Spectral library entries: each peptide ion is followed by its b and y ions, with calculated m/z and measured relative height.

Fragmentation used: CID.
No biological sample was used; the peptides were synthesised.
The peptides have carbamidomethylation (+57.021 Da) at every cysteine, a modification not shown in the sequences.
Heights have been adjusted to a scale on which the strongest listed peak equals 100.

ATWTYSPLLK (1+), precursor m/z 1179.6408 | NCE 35
373.281	3 [y3+]
460.219	3 [b4+]
470.334	100 [y4+]
557.366	39 [y5+]
623.282	2 [b5+]
710.314	7 [b6+]
720.429	21 [y6+]
807.367	3 [b7+]
821.477	20 [y7+]
920.451	8 [b8+]
1007.556	22 [y8+]
1033.535	15 [b9+]
1108.604	3 [y9+]

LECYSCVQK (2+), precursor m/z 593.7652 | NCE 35
243.134	22 [b2+]
275.171	2 [y2+]
374.240	3 [y3+]
403.165	23 [b3+]
472.702	71 [y7++]
534.270	11 [y4+]
537.223	11 [y8++]
566.228	14 [b4+]
621.302	33 [y5+]
653.260	4 [b5+]
784.366	45 [y6+]
813.291	3 [b6+]
912.359	4 [b7+]
944.396	100 [y7+]
1040.418	14 [b8+]
1073.439	3 [y8+]

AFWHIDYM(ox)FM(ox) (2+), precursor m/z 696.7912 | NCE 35
219.113	2 [b2+]
313.122	51 [y2+]
460.157	33 [y3+]
467.216	2 [b7++]
540.734	8 [b8++]
542.251	11 [b4+]
587.738	7 [y8++]
614.268	20 [b9++]
623.220	29 [y4+]
655.335	26 [b5+]
661.273	5 [y9++]
738.247	13 [y5+]
770.362	36 [b6+]
851.331	9 [y6+]
933.425	47 [b7+]
988.390	9 [y7+]
1080.461	100 [b8+]
1174.470	6 [y8+]
1227.529	62 [b9+]

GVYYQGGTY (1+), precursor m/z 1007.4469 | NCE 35
320.160	14 [b3+]
483.224	31 [b4+]
525.230	56 [y5+]
611.282	64 [b5+]
668.304	31 [b6+]
688.294	72 [y6+]
725.325	36 [b7+]
826.373	100 [b8+]
851.357	92 [y7+]

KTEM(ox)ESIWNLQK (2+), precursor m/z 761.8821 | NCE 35
275.171	14 [y2+]
359.193	7 [b3+]
388.255	29 [y3+]
502.298	50 [y4+]
511.237	79 [b8++]
568.258	14 [b9++]
624.800	21 [b10++]
635.271	21 [b5+]
688.378	100 [y5+]
697.835	21 [y11++]
722.303	36 [b6+]
801.462	21 [y6+]
835.387	71 [b7+]
888.494	57 [y7+]
1017.536	29 [y8+]
1021.466	57 [b8+]
1135.509	43 [b9+]
1164.572	36 [y9+]
1248.593	57 [b10+]
1293.614	36 [y10+]
1376.651	43 [b11+]
1394.662	71 [y11+]

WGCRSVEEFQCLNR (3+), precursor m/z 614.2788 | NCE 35
175.119	5 [y1+]
244.108	5 [b2+]
280.624	3 [b4++]
281.642	5 [y4++]
289.162	13 [y2+]
324.140	8 [b5++]
345.671	11 [y5++]
373.674	32 [b6++]
402.246	37 [y3+]
419.205	24 [y6++]
438.195	21 [b7++]
483.727	13 [y7++]
502.716	32 [b8++]
548.248	18 [y8++]
560.240	16 [b4+]
562.277	100 [y4+]
576.251	66 [b9++]
597.782	58 [y9++]
640.280	53 [b10++]
641.298	16 [y10++]
647.272	11 [b5+]
690.335	61 [y5+]
719.349	11 [y11++]
720.295	26 [b11++]
746.340	16 [b6+]
776.837	26 [b12++]
799.364	24 [y12++]
827.875	26 [y13++]
833.859	21 [b13++]
837.404	26 [y6+]
875.383	11 [b7+]
966.446	18 [y7+]
1004.425	26 [b8+]
1095.489	8 [y8+]
1151.494	5 [b9+]

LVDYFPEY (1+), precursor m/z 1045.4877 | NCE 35
311.124	3 [y2+]
328.187	3 [b3+]
408.177	79 [y3+]
491.250	5 [b4+]
555.245	30 [y4+]
638.318	100 [b5+]
718.308	8 [y5+]
735.371	6 [b6+]
833.335	4 [y6+]
864.414	45 [b7+]

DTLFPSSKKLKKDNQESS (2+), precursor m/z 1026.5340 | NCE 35
330.166	3 [b3+]
477.234	4 [b4+]
564.226	6 [y5+]
574.287	2 [b5+]
623.364	3 [b11++]
661.319	2 [b6+]
679.253	3 [y6+]
687.411	2 [b12++]
696.378	3 [y12++]
739.894	2 [y13++]
744.925	4 [b13++]
748.351	2 [b7+]
788.420	47 [y14++]
801.946	4 [b14++]
807.348	28 [y7+]
861.955	27 [y15++]
865.975	19 [b15++]
876.446	1 [b8+]
918.497	10 [y16++]
930.497	34 [b16++]
935.443	19 [y8+]
969.021	100 [y17++]
974.013	45 [b17++]
1004.541	13 [b9+]
1048.527	12 [y9+]
1117.625	11 [b10+]
1176.622	18 [y10+]
1245.720	21 [b11+]
1304.717	6 [y11+]
1373.815	20 [b12+]
1391.749	5 [y12+]
1478.781	4 [y13+]
1488.842	23 [b13+]
1575.834	47 [y14+]
1602.885	3 [b14+]
1722.902	2 [y15+]